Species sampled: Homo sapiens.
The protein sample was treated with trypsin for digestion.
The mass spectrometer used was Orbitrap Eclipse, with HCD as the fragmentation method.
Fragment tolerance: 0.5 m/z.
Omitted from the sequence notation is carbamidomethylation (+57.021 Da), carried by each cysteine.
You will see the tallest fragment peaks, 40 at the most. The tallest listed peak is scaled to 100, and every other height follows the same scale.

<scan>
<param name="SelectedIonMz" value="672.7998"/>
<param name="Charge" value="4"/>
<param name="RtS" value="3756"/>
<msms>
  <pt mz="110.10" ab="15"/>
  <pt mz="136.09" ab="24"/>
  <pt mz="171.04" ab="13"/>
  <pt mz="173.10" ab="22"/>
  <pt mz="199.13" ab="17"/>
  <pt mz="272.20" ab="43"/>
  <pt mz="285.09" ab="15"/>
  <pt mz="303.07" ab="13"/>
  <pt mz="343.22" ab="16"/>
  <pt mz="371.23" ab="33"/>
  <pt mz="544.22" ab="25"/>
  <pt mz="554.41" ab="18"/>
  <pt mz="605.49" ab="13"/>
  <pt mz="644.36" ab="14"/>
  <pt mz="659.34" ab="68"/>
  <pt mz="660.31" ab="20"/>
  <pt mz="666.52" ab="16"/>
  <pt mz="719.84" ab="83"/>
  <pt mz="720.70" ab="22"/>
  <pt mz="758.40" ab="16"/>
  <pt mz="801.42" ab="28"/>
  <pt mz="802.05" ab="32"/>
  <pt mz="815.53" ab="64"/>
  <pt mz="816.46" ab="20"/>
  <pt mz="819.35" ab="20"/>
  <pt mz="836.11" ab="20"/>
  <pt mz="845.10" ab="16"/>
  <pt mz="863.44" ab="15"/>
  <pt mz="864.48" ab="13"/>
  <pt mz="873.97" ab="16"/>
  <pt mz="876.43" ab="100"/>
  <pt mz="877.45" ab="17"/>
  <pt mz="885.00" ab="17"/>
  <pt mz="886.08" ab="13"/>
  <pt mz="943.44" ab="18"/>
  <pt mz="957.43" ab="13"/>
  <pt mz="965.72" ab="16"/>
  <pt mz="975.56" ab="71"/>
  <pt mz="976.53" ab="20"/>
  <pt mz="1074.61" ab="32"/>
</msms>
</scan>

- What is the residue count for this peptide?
  23 residues long.

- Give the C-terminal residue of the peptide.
  Arginine, symbol R.

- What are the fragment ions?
  110.10 H immonium, 136.09 Y immonium, 285.09 b2, 303.07 y2, 544.22 y4, 554.41 b9 2+, 644.36 b17 3+, 659.34 y5, 660.31 y5 13C, 719.84 b12 2+, 758.40 y6, 801.42 b13 2+, 815.53 y7, 816.46 y7 13C, 836.11 b14-H2O 2+, 845.10 b14 2+, 943.44 y8, 965.72 b17 2+

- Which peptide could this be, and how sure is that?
  HFGAEYRDMESDYSGQGVDQLQR
How sure: 99%

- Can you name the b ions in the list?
  b2, b9, b12, b13, b14 and b17.

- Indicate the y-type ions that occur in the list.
  y2, y4, y5, y6, y7 and y8.

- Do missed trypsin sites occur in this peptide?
  1 missed: after R7.

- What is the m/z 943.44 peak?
  m/z 943.44 is due to y8, that is, the last 8 residues (QGVDQLQR), charge 1+.